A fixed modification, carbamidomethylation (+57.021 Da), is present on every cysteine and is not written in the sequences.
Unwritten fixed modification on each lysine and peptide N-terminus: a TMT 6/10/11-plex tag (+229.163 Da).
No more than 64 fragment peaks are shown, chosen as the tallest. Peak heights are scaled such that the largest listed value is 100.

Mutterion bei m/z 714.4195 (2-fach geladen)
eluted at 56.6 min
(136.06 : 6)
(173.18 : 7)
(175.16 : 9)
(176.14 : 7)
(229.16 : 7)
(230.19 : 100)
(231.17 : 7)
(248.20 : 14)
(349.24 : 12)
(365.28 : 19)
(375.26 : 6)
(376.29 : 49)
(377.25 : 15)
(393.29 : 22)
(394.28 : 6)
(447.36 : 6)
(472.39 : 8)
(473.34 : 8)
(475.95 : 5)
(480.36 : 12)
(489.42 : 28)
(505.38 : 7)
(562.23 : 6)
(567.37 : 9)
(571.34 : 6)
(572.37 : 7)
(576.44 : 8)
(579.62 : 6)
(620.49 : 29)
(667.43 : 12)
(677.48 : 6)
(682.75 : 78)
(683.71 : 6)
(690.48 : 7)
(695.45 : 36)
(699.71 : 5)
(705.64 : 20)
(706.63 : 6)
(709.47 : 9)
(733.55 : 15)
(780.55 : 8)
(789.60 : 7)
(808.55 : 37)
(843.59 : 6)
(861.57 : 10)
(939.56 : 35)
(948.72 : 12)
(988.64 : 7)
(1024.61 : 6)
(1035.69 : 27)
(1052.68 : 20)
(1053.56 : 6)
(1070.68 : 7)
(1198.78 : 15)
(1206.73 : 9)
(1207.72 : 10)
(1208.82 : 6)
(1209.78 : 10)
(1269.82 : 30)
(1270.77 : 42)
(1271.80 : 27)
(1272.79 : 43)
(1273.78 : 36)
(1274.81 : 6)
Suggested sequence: YSSQIMLK
Confidence: confident
Modified residues: only the fixed ones | Calculated mass: 1426.8260 Da | Mass error: -1.1 ppm | Cleavages seen: 7 of 7 | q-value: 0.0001 | Precursor neutral mass: 1426.824 Da | Order not shown by the fragments: none
Fragment matches:
(136.06 : 6) (immonium Y)
(173.18 : 7) (?)
(175.16 : 9) (?)
(176.14 : 7) (?)
(229.16 : 7) (?)
(230.19 : 100) (?)
(231.17 : 7) (?)
(248.20 : 14) (?)
(349.24 : 12) (?)
(365.28 : 19) (a1)
(375.26 : 6) (?)
(376.29 : 49) (y1)
(377.25 : 15) (y1 M+1)
(393.29 : 22) (b1)
(394.28 : 6) (b1 M+1)
(447.36 : 6) (?)
(472.39 : 8) (y2-NH3)
(473.34 : 8) (?)
(475.95 : 5) (?)
(480.36 : 12) (b2)
(489.42 : 28) (y2)
(505.38 : 7) (?)
(562.23 : 6) (?)
(567.37 : 9) (b3)
(571.34 : 6) (?)
(572.37 : 7) (?)
(576.44 : 8) (?)
(579.62 : 6) (?)
(620.49 : 29) (y3)
(667.43 : 12) (a4)
(677.48 : 6) (b4-H2O)
(682.75 : 78) (?)
(683.71 : 6) (?)
(690.48 : 7) (?)
(695.45 : 36) (b4)
(699.71 : 5) (?)
(705.64 : 20) (precursor-H2O^2+)
(706.63 : 6) (?)
(709.47 : 9) (?)
(733.55 : 15) (y4)
(780.55 : 8) (a5)
(789.60 : 7) (?)
(808.55 : 37) (b5)
(843.59 : 6) (y5-H2O)
(861.57 : 10) (y5)
(939.56 : 35) (b6)
(948.72 : 12) (y6)
(988.64 : 7) (?)
(1024.61 : 6) (a7)
(1035.69 : 27) (y7)
(1052.68 : 20) (b7)
(1053.56 : 6) (b7 M+1)
(1070.68 : 7) (?)
(1198.78 : 15) (?)
(1206.73 : 9) (?)
(1207.72 : 10) (?)
(1208.82 : 6) (?)
(1209.78 : 10) (?)
(1269.82 : 30) (?)
(1270.77 : 42) (?)
(1271.80 : 27) (?)
(1272.79 : 43) (?)
(1273.78 : 36) (?)
(1274.81 : 6) (?)

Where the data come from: Organism(s): Homo sapiens. Proteins were digested with trypsin. How were the spectra acquired? On Orbitrap Fusion, using HCD. Expect fragment mass errors of up to 0.5 m/z.